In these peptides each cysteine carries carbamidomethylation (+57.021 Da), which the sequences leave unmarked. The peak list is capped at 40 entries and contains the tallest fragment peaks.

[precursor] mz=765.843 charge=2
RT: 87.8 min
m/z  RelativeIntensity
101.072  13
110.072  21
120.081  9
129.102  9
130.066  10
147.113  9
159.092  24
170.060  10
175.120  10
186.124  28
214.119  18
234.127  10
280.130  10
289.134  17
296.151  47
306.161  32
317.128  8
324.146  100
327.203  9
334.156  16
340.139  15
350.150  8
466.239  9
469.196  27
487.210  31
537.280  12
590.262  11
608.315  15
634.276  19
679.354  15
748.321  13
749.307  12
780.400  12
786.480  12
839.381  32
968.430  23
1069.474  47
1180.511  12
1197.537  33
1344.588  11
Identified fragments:
- imm Q, 101.072
- imm F, 120.081
- imm W, 159.092
- y1+, 175.120
- internal AAA, 214.119
- a2+, 306.161
- b2+, 334.156
- y3+, 466.239
- y4+, 537.280
- y10-H2O++, 590.262
- y5+, 608.315
- y6+, 679.354
- y7+, 839.381
- y8+, 968.430
- y9+, 1069.474
- y10-NH3+, 1180.511
- y10+, 1197.537
- y11+, 1344.588
Proposed sequence: WFQTECAAAYQR
Probability: 0.99
Could also be: none
Molecular formula: C68H95N19O20S
Share of listed intensity explained: 44%
From protein: N-alpha-acetyltransferase 16, NatA auxiliary subunit (NAA16, A0A8V0XIB0)
Termini: one end was not made by the enzyme

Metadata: Conditions of this sample: organism: Gallus gallus; fraction: high-pH fraction 7. Digested with trypsin. Measured on Q Exactive (HCD).